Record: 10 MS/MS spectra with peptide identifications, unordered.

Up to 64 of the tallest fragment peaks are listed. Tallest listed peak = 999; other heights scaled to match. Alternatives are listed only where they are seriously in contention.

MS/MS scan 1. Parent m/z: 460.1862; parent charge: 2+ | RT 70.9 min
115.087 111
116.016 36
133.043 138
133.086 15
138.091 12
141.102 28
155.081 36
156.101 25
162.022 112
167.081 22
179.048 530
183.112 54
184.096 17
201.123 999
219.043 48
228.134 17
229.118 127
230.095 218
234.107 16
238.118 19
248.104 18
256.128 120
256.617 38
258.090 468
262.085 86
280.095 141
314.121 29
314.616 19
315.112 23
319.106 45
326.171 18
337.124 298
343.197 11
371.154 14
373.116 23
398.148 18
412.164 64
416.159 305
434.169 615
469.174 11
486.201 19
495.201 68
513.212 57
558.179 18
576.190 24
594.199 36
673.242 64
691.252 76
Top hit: DLPC[Carbamidomethyl]PGTC[Carbamidomethyl] (high)
Precursor mass error: +0.3 ppm | Share of listed intensity explained: 80% | Precursor neutral mass: 918.358 Da
Annotation:
115.087 111 unassigned
116.016 36 unassigned
133.043 138 imm. C(cam)
133.086 15 unassigned
138.091 12 unassigned
141.102 28 unassigned
155.081 36 int PG
156.101 25 unassigned
162.022 112 unassigned
167.081 22 unassigned
179.048 530 y(1)
183.112 54 unassigned
184.096 17 unassigned
201.123 999 a(2)
219.043 48 unassigned
228.134 17 unassigned
229.118 127 b(2)
230.095 218 int PC[Carbamidomethyl]-CO
234.107 16 unassigned
238.118 19 int PGT-H2O
248.104 18 unassigned
256.128 120 int PGT
256.617 38 unassigned
258.090 468 int PC[Carbamidomethyl]
262.085 86 y(2)-H2O
280.095 141 y(2)
314.121 29 unassigned
314.616 19 unassigned
315.112 23 int C[Carbamidomethyl]PG
319.106 45 y(3)-H2O
326.171 18 b(3)
337.124 298 unassigned
343.197 11 unassigned
371.154 14 unassigned
373.116 23 unassigned
398.148 18 unassigned
412.164 64 int PC[Carbamidomethyl]PG
416.159 305 y(4)-H2O
434.169 615 y(4)
469.174 11 unassigned
486.201 19 b(4)
495.201 68 unassigned
513.212 57 int PC[Carbamidomethyl]PGT
558.179 18 unassigned
576.190 24 y(5)-H2O
594.199 36 y(5)
673.242 64 y(6)-H2O
691.252 76 y(6)

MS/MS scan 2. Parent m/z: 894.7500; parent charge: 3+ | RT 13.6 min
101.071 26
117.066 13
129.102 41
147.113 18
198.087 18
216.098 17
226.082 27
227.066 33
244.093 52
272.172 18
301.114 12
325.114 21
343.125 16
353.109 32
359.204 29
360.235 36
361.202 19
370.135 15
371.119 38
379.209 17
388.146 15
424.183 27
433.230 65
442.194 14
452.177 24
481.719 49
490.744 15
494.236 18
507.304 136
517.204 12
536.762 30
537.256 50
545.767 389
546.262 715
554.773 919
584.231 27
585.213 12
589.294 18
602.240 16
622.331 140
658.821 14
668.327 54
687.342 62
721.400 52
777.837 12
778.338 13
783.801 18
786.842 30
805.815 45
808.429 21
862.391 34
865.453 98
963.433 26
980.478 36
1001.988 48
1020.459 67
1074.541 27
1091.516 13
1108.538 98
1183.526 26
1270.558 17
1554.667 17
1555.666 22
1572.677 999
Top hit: ERPGGNEITRGGSTSYGTGSETESPR (fairly high)
Precursor mass error: +0.2 ppm | Share of listed intensity explained: 27% | Precursor neutral mass: 2681.228 Da
Annotation:
101.071 26 unassigned
117.066 13 unassigned
129.102 41 unassigned
147.113 18 unassigned
198.087 18 int GTG-H2O
216.098 17 int GTG
226.082 27 unassigned
227.066 33 unassigned
244.093 52 unassigned
272.172 18 y(2)
301.114 12 int GNE
325.114 21 unassigned
343.125 16 unassigned
353.109 32 unassigned
359.204 29 y(3)
360.235 36 unassigned
361.202 19 unassigned
370.135 15 unassigned
371.119 38 unassigned
379.209 17 unassigned
388.146 15 unassigned
424.183 27 unassigned
433.230 65 unassigned
442.194 14 unassigned
452.177 24 unassigned
481.719 49 unassigned
490.744 15 unassigned
494.236 18 unassigned
507.304 136 unassigned
517.204 12 unassigned
536.762 30 unassigned
537.256 50 unassigned
545.767 389 unassigned
546.262 715 unassigned
554.773 919 unassigned
584.231 27 unassigned
585.213 12 unassigned
589.294 18 y(5)
602.240 16 unassigned
622.331 140 unassigned
658.821 14 unassigned
668.327 54 unassigned
687.342 62 unassigned
721.400 52 unassigned
777.837 12 y(16)-H2O 2+
778.338 13 y(16)-H2O 2+ 13C
783.801 18 unassigned
786.842 30 y(16) 2+
805.815 45 unassigned
808.429 21 unassigned
862.391 34 y(8)
865.453 98 unassigned
963.433 26 y(9)
980.478 36 unassigned
1001.988 48 unassigned
1020.459 67 y(10)
1074.541 27 unassigned
1091.516 13 unassigned
1108.538 98 unassigned
1183.526 26 y(11)
1270.558 17 y(12)
1554.667 17 y(16)-H2O
1555.666 22 y(16)-H2O 13C
1572.677 999 y(16)

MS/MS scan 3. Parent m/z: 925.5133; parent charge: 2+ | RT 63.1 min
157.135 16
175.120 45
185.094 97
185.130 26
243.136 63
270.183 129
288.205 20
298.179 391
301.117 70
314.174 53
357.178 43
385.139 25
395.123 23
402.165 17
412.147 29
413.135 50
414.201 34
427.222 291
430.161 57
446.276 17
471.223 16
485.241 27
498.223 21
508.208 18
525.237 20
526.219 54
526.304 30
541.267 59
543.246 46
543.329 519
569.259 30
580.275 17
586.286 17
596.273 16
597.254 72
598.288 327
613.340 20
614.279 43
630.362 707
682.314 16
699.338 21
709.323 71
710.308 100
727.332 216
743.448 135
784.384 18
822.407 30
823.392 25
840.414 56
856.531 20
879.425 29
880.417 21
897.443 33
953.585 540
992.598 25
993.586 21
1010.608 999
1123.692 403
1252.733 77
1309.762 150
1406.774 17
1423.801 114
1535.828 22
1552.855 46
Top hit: [Acetyl]-AALENGELGPLLSPGTLR (high)
Precursor mass error: +9.5 ppm | Share of listed intensity explained: 92% | Precursor neutral mass: 1849.012 Da
Annotation:
157.135 16 int AL-CO
175.120 45 y(1)
185.094 97 b(2)
185.130 26 int AL
243.136 63 int LE
270.183 129 a(3)
288.205 20 y(2)
298.179 391 b(3)
301.117 70 int ENG
314.174 53 int ALE
357.178 43 int LEN
385.139 25 unassigned
395.123 23 unassigned
402.165 17 unassigned
412.147 29 unassigned
413.135 50 unassigned
414.201 34 int LENG
427.222 291 b(4)
430.161 57 int ENGE
446.276 17 y(4)
471.223 16 unassigned
485.241 27 unassigned
498.223 21 unassigned
508.208 18 unassigned
525.237 20 unassigned
526.219 54 unassigned
526.304 30 y(5)-NH3
541.267 59 b(5)
543.246 46 unassigned
543.329 519 y(5)
569.259 30 unassigned
580.275 17 b(6)-H2O
586.286 17 unassigned
596.273 16 unassigned
597.254 72 unassigned
598.288 327 b(6)
613.340 20 y(6)-NH3
614.279 43 unassigned
630.362 707 y(6)
682.314 16 unassigned
699.338 21 a(7)
709.323 71 b(7)-H2O
710.308 100 b(7)-NH3
727.332 216 b(7)
743.448 135 y(7)
784.384 18 unassigned
822.407 30 b(8)-H2O
823.392 25 b(8)-NH3
840.414 56 b(8)
856.531 20 y(8)
879.425 29 b(9)-H2O
880.417 21 b(9)-NH3
897.443 33 b(9)
953.585 540 y(9)
992.598 25 y(10)-H2O
993.586 21 y(10)-NH3
1010.608 999 y(10)
1123.692 403 y(11)
1252.733 77 y(12)
1309.762 150 y(13)
1406.774 17 y(14)-NH3
1423.801 114 y(14)
1535.828 22 y(15)-NH3
1552.855 46 y(15)

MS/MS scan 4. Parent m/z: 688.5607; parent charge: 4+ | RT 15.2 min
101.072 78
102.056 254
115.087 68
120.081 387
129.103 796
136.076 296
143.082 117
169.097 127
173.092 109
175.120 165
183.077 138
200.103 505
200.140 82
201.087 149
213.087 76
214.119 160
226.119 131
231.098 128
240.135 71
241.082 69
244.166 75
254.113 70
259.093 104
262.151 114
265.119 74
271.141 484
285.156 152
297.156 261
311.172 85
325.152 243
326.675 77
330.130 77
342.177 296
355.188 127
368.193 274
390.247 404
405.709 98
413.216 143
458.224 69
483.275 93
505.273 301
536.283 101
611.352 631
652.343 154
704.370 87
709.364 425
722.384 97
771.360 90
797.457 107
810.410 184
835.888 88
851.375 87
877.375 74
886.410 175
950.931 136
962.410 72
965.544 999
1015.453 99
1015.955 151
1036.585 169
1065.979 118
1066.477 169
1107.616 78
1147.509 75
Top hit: KAEEYTEETEEREESTTGFDKSR (high)
Precursor mass error: -0.7 ppm | Share of listed intensity explained: 40% | Precursor neutral mass: 2750.214 Da
Annotation:
101.072 78 unassigned
102.056 254 imm. E
115.087 68 unassigned
120.081 387 imm. F
129.103 796 unassigned
136.076 296 imm. Y
143.082 117 unassigned
169.097 127 y(4) 3+
173.092 109 unassigned
175.120 165 y(1)
183.077 138 unassigned
200.103 505 unassigned
200.140 82 b(2)
201.087 149 unassigned
213.087 76 unassigned
214.119 160 unassigned
226.119 131 unassigned
231.098 128 unassigned
240.135 71 unassigned
241.082 69 unassigned
244.166 75 unassigned
254.113 70 unassigned
259.093 104 unassigned
262.151 114 y(2)
265.119 74 unassigned
271.141 484 unassigned
285.156 152 unassigned
297.156 261 unassigned
311.172 85 b(3)-H2O
325.152 243 unassigned
326.675 77 y(5) 2+
330.130 77 int AEE
342.177 296 unassigned
355.188 127 y(6) 2+
368.193 274 unassigned
390.247 404 y(3)
405.709 98 y(7) 2+
413.216 143 unassigned
458.224 69 b(4)
483.275 93 unassigned
505.273 301 y(4)
536.283 101 unassigned
611.352 631 unassigned
652.343 154 y(5)
704.370 87 unassigned
709.364 425 y(6)
722.384 97 unassigned
771.360 90 y(13) 2+
797.457 107 unassigned
810.410 184 y(7)
835.888 88 y(14) 2+
851.375 87 b(7)
877.375 74 b(14) 2+
886.410 175 y(15) 2+
950.931 136 y(16) 2+
962.410 72 b(8)-H2O
965.544 999 unassigned
1015.453 99 y(17) 2+
1015.955 151 y(17) 2+ 13C
1036.585 169 unassigned
1065.979 118 y(18) 2+
1066.477 169 y(18) 2+ 13C
1107.616 78 unassigned
1147.509 75 y(19) 2+

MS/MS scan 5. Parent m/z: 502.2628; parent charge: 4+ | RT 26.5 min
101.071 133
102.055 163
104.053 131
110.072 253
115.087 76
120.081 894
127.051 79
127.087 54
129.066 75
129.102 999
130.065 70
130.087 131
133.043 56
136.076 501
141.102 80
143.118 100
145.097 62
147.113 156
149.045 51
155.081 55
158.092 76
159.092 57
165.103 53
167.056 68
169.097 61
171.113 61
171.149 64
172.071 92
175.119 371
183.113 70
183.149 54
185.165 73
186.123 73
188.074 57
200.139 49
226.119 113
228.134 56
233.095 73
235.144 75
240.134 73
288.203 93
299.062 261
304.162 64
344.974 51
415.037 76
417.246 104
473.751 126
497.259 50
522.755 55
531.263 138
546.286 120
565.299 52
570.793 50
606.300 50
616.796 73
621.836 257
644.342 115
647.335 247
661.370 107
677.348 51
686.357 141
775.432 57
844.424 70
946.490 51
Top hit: KVYVGNLGNN[Deamidated]GNKTELER (high)
Precursor mass error: -0.4 ppm | Share of listed intensity explained: 29% | Precursor neutral mass: 2005.022 Da
Annotation:
101.071 133 unassigned
102.055 163 imm. E
104.053 131 unassigned
110.072 253 unassigned
115.087 76 unassigned
120.081 894 unassigned
127.051 79 unassigned
127.087 54 unassigned
129.066 75 unassigned
129.102 999 unassigned
130.065 70 unassigned
130.087 131 unassigned
133.043 56 unassigned
136.076 501 imm. Y
141.102 80 unassigned
143.118 100 unassigned
145.097 62 unassigned
147.113 156 unassigned
149.045 51 unassigned
155.081 55 unassigned
158.092 76 y(1)-NH3
159.092 57 unassigned
165.103 53 unassigned
167.056 68 unassigned
169.097 61 unassigned
171.113 61 unassigned
171.149 64 unassigned
172.071 92 unassigned
175.119 371 y(1)
183.113 70 unassigned
183.149 54 unassigned
185.165 73 unassigned
186.123 73 unassigned
188.074 57 unassigned
200.139 49 unassigned
226.119 113 unassigned
228.134 56 unassigned
233.095 73 unassigned
235.144 75 unassigned
240.134 73 unassigned
288.203 93 unassigned
299.062 261 unassigned
304.162 64 y(2)
344.974 51 unassigned
415.037 76 unassigned
417.246 104 y(3)
473.751 126 y(8) 2+
497.259 50 unassigned
522.755 55 y(9)-NH3 2+
531.263 138 y(9) 2+
546.286 120 y(4)
565.299 52 unassigned
570.793 50 unassigned
606.300 50 unassigned
616.796 73 y(11) 2+
621.836 257 unassigned
644.342 115 b(6)-NH3
647.335 247 y(5)
661.370 107 b(6)
677.348 51 unassigned
686.357 141 unassigned
775.432 57 y(6)
844.424 70 unassigned
946.490 51 y(8)

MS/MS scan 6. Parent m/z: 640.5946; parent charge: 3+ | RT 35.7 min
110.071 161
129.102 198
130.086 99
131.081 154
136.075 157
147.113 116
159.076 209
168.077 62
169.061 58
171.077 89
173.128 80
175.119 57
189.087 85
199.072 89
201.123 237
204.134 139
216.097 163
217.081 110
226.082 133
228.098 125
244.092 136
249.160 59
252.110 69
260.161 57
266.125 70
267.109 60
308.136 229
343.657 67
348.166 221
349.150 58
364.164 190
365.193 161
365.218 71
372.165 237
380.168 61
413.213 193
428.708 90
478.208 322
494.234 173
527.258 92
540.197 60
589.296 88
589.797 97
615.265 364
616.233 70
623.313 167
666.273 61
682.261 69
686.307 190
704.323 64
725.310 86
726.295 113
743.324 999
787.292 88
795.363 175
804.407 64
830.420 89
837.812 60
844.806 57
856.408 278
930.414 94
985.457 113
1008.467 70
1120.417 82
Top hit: [Acetyl]-C[Carbamidomethyl]TDINEC[Carbamidomethyl]EIGAHNC[Carbamidomethyl]GK (high)
Precursor mass error: +0.6 ppm | Share of listed intensity explained: 55% | Precursor neutral mass: 1918.762 Da
Annotation:
110.071 161 imm. H
129.102 198 y(1)-H2O
130.086 99 y(1)-NH3
131.081 154 unassigned
136.075 157 unassigned
147.113 116 y(1)
159.076 209 unassigned
168.077 62 unassigned
169.061 58 unassigned
171.077 89 unassigned
173.128 80 unassigned
175.119 57 unassigned
189.087 85 int TD-CO
199.072 89 int TD-H2O
201.123 237 unassigned
204.134 139 y(2)
216.097 163 int NE-CO
217.081 110 int TD
226.082 133 int NE-H2O
228.098 125 unassigned
244.092 136 int NE
249.160 59 unassigned
252.110 69 int HN
260.161 57 unassigned
266.125 70 int GAH
267.109 60 unassigned
308.136 229 y(5) 2+
343.657 67 y(6) 2+
348.166 221 unassigned
349.150 58 unassigned
364.164 190 y(3)
365.193 161 unassigned
365.218 71 unassigned
372.165 237 y(7) 2+
380.168 61 int GAHN
413.213 193 unassigned
428.708 90 y(8) 2+
478.208 322 y(4)
494.234 173 unassigned
527.258 92 unassigned
540.197 60 unassigned
589.296 88 unassigned
589.797 97 unassigned
615.265 364 y(5)
616.233 70 unassigned
623.313 167 unassigned
666.273 61 unassigned
682.261 69 unassigned
686.307 190 y(6)
704.323 64 unassigned
725.310 86 unassigned
726.295 113 y(7)-NH3
743.324 999 y(7)
787.292 88 unassigned
795.363 175 unassigned
804.407 64 unassigned
830.420 89 unassigned
837.812 60 unassigned
844.806 57 unassigned
856.408 278 y(8)
930.414 94 unassigned
985.457 113 y(9)
1008.467 70 unassigned
1120.417 82 unassigned

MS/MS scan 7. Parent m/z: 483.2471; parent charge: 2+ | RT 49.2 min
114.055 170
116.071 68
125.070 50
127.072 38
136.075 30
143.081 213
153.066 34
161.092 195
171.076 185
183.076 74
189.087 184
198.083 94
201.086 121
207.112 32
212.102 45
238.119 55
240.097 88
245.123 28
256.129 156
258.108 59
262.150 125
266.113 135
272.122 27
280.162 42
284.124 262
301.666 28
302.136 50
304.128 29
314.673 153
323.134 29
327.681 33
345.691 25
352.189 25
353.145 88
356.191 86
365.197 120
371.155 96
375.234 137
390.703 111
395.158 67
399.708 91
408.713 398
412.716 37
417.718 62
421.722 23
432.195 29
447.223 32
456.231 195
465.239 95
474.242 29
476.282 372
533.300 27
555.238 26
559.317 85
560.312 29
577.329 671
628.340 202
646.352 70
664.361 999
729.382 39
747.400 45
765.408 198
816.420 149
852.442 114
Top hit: [Acetyl]-ASTSTTIRS (high)
Precursor mass error: -3.0 ppm | Share of listed intensity explained: 57% | Precursor neutral mass: 964.480 Da
Annotation:
114.055 170 b(1)
116.071 68 unassigned
125.070 50 unassigned
127.072 38 unassigned
136.075 30 unassigned
143.081 213 unassigned
153.066 34 unassigned
161.092 195 int ST-CO
171.076 185 int ST-H2O
183.076 74 b(2)-H2O
189.087 184 int ST
198.083 94 unassigned
201.086 121 b(2)
207.112 32 unassigned
212.102 45 unassigned
238.119 55 unassigned
240.097 88 unassigned
245.123 28 y(2)-NH3
256.129 156 unassigned
258.108 59 unassigned
262.150 125 y(2)
266.113 135 unassigned
272.122 27 unassigned
280.162 42 y(5)-H2O 2+
284.124 262 b(3)-H2O
301.666 28 unassigned
302.136 50 b(3)
304.128 29 unassigned
314.673 153 unassigned
323.134 29 unassigned
327.681 33 unassigned
345.691 25 unassigned
352.189 25 unassigned
353.145 88 unassigned
356.191 86 unassigned
365.197 120 unassigned
371.155 96 b(4)-H2O
375.234 137 y(3)
390.703 111 unassigned
395.158 67 unassigned
399.708 91 unassigned
408.713 398 unassigned
412.716 37 unassigned
417.718 62 y(8)-H2O 2+
421.722 23 b(8)-H2O 2+
432.195 29 unassigned
447.223 32 unassigned
456.231 195 unassigned
465.239 95 unassigned
474.242 29 prec-H2O 2+
476.282 372 y(4)
533.300 27 unassigned
555.238 26 unassigned
559.317 85 y(5)-H2O
560.312 29 unassigned
577.329 671 y(5)
628.340 202 unassigned
646.352 70 y(6)-H2O
664.361 999 y(6)
729.382 39 unassigned
747.400 45 y(7)-H2O
765.408 198 y(7)
816.420 149 unassigned
852.442 114 y(8)

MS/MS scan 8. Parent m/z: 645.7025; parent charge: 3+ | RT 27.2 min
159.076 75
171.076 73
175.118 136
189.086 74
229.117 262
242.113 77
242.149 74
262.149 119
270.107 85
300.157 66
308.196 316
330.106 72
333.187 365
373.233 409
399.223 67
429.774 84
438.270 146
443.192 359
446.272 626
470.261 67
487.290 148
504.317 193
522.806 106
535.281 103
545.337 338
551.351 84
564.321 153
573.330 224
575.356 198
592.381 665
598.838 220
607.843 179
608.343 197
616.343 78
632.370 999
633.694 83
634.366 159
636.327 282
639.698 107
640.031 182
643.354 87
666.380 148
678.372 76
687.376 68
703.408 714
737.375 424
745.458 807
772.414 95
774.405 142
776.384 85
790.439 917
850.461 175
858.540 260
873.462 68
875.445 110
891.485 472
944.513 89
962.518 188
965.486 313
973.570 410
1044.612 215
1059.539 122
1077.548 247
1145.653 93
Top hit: PPIPVAK[Acetyl]IDATSASVLASR (high)
Precursor mass error: +1.0 ppm | Share of listed intensity explained: 74% | Precursor neutral mass: 1934.086 Da
Annotation:
159.076 75 int SA
171.076 73 int TS-H2O
175.118 136 y(1)
189.086 74 int TS
229.117 262 int ID
242.113 77 unassigned
242.149 74 int AK[Acetyl]
262.149 119 y(2)
270.107 85 unassigned
300.157 66 unassigned
308.196 316 b(3)
330.106 72 unassigned
333.187 365 y(3)
373.233 409 b(7) 2+
399.223 67 int K[Acetyl]ID
429.774 84 b(8) 2+
438.270 146 int PVAK[Acetyl]
443.192 359 unassigned
446.272 626 y(4)
470.261 67 int AK[Acetyl]ID
487.290 148 b(9) 2+
504.317 193 b(5)
522.806 106 b(10) 2+
535.281 103 unassigned
545.337 338 y(5)
551.351 84 int PVAK[Acetyl]I
564.321 153 b(11)-H2O 2+
573.330 224 b(11) 2+
575.356 198 b(6)
592.381 665 unassigned
598.838 220 unassigned
607.843 179 b(12)-H2O 2+
608.343 197 b(12)-H2O 2+ 13C
616.343 78 unassigned
632.370 999 y(6)
633.694 83 unassigned
634.366 159 unassigned
636.327 282 unassigned
639.698 107 prec-H2O 3+
640.031 182 prec-H2O 3+ 13C
643.354 87 b(13)-H2O 2+
666.380 148 int PVAK[Acetyl]ID
678.372 76 unassigned
687.376 68 unassigned
703.408 714 y(7)
737.375 424 unassigned
745.458 807 b(7)
772.414 95 unassigned
774.405 142 unassigned
776.384 85 unassigned
790.439 917 y(8)
850.461 175 unassigned
858.540 260 b(8)
873.462 68 unassigned
875.445 110 unassigned
891.485 472 y(9)
944.513 89 y(10)-H2O
962.518 188 y(10)
965.486 313 unassigned
973.570 410 b(9)
1044.612 215 b(10)
1059.539 122 y(11)-H2O
1077.548 247 y(11)
1145.653 93 b(11)

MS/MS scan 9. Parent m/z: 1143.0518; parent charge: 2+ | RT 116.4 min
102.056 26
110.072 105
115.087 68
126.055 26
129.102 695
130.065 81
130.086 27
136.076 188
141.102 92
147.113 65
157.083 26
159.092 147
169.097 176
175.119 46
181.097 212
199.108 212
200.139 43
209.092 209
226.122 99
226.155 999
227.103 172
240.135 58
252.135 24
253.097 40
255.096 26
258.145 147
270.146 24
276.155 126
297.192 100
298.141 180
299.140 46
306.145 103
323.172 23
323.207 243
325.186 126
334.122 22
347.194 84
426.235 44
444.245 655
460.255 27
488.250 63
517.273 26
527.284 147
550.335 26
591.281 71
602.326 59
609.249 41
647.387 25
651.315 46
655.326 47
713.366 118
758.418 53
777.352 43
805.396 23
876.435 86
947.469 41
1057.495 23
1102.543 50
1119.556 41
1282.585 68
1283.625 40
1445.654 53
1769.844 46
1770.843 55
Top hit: EPPKPAGVYYATAYWM[Oxidation]PAEK (fairly high)
Precursor mass error: +0.7 ppm | Share of listed intensity explained: 60% | Precursor neutral mass: 2284.089 Da
Annotation:
102.056 26 a(1)
110.072 105 unassigned
115.087 68 unassigned
126.055 26 unassigned
129.102 695 y(1)-H2O
130.065 81 unassigned
130.086 27 y(1)-NH3
136.076 188 imm. Y
141.102 92 unassigned
147.113 65 y(1)
157.083 26 unassigned
159.092 147 imm. W
169.097 176 unassigned
175.119 46 unassigned
181.097 212 unassigned
199.108 212 a(2)
200.139 43 unassigned
209.092 209 b(2)-H2O
226.122 99 unassigned
226.155 999 unassigned
227.103 172 b(2)
240.135 58 unassigned
252.135 24 unassigned
253.097 40 unassigned
255.096 26 unassigned
258.145 147 y(2)-H2O
270.146 24 unassigned
276.155 126 y(2)
297.192 100 int KPA
298.141 180 int PAE
299.140 46 unassigned
306.145 103 b(3)-H2O
323.172 23 unassigned
323.207 243 int PPK
325.186 126 int PAGV
334.122 22 unassigned
347.194 84 y(3)
426.235 44 y(4)-H2O
444.245 655 y(4)
460.255 27 unassigned
488.250 63 int PAGVY
517.273 26 unassigned
527.284 147 y(5)-CH4SO
550.335 26 int PKPAGV
591.281 71 y(5)
602.326 59 b(6)-H2O
609.249 41 unassigned
647.387 25 unassigned
651.315 46 int PAGVYY
655.326 47 unassigned
713.366 118 y(6)-CH4SO
758.418 53 b(8)-H2O
777.352 43 unassigned
805.396 23 unassigned
876.435 86 unassigned
947.469 41 unassigned
1057.495 23 unassigned
1102.543 50 unassigned
1119.556 41 unassigned
1282.585 68 unassigned
1283.625 40 unassigned
1445.654 53 unassigned
1769.844 46 y(16)-CH4SO
1770.843 55 y(16)-CH4SO 13C

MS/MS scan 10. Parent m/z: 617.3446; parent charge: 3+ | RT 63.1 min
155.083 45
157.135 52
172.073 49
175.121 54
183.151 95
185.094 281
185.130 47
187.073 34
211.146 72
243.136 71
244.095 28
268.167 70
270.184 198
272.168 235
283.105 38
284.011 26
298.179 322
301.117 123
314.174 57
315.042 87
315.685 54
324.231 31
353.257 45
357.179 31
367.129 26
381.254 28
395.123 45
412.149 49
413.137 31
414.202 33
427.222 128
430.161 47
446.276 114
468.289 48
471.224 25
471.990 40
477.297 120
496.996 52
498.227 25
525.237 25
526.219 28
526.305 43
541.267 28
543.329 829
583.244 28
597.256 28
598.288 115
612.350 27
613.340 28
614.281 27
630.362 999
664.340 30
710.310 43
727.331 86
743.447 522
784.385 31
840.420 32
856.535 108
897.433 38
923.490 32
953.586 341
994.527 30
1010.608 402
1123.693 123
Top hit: [Acetyl]-AALENGELGPLLSPGTLR (high)
Precursor mass error: +9.4 ppm | Share of listed intensity explained: 90% | Precursor neutral mass: 1849.012 Da
Annotation:
155.083 45 int GP
157.135 52 int AL-CO
172.073 49 int NG
175.121 54 y(1)
183.151 95 int PL-CO
185.094 281 b(2)
185.130 47 int AL
187.073 34 int GE
211.146 72 int PL
243.136 71 int LE
244.095 28 int EN
268.167 70 int LGP
270.184 198 a(3)
272.168 235 y(5) 2+
283.105 38 int ENG-H2O
284.011 26 unassigned
298.179 322 b(3)
301.117 123 int ENG
314.174 57 int ALE
315.042 87 unassigned
315.685 54 y(6) 2+
324.231 31 int PLL
353.257 45 unassigned
357.179 31 int LEN
367.129 26 unassigned
381.254 28 int LGPL
395.123 45 unassigned
412.149 49 unassigned
413.137 31 unassigned
414.202 33 int LENG
427.222 128 b(4)
430.161 47 int ENGE
446.276 114 y(4)
468.289 48 y(9)-H2O 2+
471.224 25 unassigned
471.990 40 unassigned
477.297 120 y(9) 2+
496.996 52 unassigned
498.227 25 unassigned
525.237 25 unassigned
526.219 28 unassigned
526.305 43 y(5)-NH3
541.267 28 b(5)
543.329 829 y(5)
583.244 28 unassigned
597.256 28 unassigned
598.288 115 b(6)
612.350 27 y(6)-H2O
613.340 28 y(6)-NH3
614.281 27 unassigned
630.362 999 y(6)
664.340 30 unassigned
710.310 43 b(7)-NH3
727.331 86 b(7)
743.447 522 y(7)
784.385 31 unassigned
840.420 32 b(8)
856.535 108 y(8)
897.433 38 b(9)
923.490 32 unassigned
953.586 341 y(9)
994.527 30 unassigned
1010.608 402 y(10)
1123.693 123 y(11)

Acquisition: The origin of the sample is Homo sapiens. Ions fragmented via HCD.